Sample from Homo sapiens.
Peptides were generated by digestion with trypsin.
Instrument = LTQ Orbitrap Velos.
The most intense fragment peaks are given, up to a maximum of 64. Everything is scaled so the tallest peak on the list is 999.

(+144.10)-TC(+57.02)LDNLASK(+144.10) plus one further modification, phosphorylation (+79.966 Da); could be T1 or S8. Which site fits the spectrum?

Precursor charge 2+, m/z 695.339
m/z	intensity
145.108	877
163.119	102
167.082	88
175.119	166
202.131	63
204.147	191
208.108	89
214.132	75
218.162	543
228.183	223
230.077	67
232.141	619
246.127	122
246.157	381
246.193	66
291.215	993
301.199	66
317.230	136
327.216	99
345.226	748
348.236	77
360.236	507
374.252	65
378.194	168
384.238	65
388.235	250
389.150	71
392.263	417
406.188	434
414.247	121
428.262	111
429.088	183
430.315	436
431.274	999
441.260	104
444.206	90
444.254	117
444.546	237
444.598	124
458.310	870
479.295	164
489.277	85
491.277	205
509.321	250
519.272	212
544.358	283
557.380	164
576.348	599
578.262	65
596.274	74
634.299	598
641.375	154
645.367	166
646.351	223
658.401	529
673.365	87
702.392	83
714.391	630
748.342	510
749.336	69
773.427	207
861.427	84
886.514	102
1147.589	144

A fit to b2 at 406.188, b4 at 634.299 and b5 at 748.342 is obtained with S8 and not with T1. Modified at S8: (+144.10)-TC(+57.02)LDNLAS(+79.97)K(+144.10).

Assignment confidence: very strong
Matched peaks:
tag ion	145.108
a1	218.162
internal DN	230.077
b1	246.157
y1	291.215
y2-H3PO4	360.236
a2	378.194
internal C(+57.02)LD	389.150
b2	406.188
y3-H3PO4	431.274
a3	491.277
b3	519.272
y4-H3PO4	544.358
b4	634.299
prec-H3PO4++	646.351
y5-H3PO4	658.401
b5	748.342
y6-H3PO4	773.427
b6	861.427
y7-H3PO4	886.514